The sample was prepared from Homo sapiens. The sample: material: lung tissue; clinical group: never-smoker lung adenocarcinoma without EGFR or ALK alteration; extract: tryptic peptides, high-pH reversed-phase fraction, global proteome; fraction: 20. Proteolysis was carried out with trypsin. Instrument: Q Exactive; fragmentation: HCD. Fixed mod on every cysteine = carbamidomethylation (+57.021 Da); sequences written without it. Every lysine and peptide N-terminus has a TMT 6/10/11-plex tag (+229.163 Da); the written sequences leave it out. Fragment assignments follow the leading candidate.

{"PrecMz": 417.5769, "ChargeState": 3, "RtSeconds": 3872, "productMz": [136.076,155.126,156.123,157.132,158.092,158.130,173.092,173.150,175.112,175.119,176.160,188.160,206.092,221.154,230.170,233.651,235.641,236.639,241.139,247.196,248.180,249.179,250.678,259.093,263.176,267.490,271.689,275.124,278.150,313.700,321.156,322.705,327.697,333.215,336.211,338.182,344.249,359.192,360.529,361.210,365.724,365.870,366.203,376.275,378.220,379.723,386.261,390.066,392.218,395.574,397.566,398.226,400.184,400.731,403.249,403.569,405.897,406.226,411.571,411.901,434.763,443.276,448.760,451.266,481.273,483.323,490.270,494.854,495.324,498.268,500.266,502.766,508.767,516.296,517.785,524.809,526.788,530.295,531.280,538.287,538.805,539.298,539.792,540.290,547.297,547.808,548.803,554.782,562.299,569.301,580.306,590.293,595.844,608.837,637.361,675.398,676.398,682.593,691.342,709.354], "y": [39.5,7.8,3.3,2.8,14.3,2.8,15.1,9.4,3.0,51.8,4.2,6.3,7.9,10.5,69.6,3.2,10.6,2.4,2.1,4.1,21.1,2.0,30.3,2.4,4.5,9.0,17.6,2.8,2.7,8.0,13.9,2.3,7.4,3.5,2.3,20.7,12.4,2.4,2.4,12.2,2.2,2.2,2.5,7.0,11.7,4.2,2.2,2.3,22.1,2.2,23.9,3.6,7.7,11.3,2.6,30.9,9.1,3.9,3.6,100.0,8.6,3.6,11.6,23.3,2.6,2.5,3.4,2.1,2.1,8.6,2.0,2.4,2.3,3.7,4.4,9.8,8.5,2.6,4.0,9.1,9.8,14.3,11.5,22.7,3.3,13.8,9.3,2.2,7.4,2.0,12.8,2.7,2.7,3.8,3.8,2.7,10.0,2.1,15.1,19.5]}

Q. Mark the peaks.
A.
y1	175.12
y2	338.18
y3	451.27
y4	580.31
y5	709.35
b2^2	271.69
b3^2	336.21
b4^2	400.73
b6^2	538.81
y1-NH3	158.09
y2-NH3	321.16
y4-H2O	562.30
y5-H2O	691.34
b2-NH3^2	263.18
b3-NH3^2	327.70
b4-NH3^2	392.22
b5-NH3^2	448.76
b6-NH3^2	530.30
prec-H2O^3	411.57
prec-NH3^3	411.90
int(EE)	259.09
imm(Y)	136.08
cleaved tag	230.17

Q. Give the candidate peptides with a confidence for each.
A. RREELYR (prob. 90%)

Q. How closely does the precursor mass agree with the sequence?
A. Using the theoretical m/z of 417.5771, one obtains an error of -0.4 ppm.

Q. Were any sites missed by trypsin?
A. The chain stayed uncut after R1 and R2, which makes 2.

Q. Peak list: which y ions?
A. y1, y2, y3, y4 and y5.

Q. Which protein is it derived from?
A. Nuclear receptor coactivator 5 (NCOA5, Q9HCD5), residues 176 to 182.